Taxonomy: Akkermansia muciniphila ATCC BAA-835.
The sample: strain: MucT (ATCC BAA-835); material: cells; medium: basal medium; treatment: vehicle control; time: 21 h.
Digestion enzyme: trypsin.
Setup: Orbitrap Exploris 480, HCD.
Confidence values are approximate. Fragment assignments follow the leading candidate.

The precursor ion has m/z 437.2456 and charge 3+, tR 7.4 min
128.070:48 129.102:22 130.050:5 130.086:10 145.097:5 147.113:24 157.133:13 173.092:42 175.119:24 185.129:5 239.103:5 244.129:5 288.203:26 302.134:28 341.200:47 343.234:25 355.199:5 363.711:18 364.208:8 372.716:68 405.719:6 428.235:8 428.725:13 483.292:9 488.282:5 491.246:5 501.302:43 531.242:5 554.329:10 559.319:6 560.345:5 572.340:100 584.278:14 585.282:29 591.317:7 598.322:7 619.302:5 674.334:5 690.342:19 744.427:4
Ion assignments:
175.119	y1 +R
488.282	y4 +ALE
559.319	y5 +A
591.317	y10²⁺
Possible peptides:
  KHIEKDAALER, probability 90%
Modified residues: none
Mass error: -0.0 ppm
Bonds covered: 4 of 10
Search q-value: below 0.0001
Organism: Akkermansia muciniphila
Order not shown by the fragments: H2-D6, A8-E10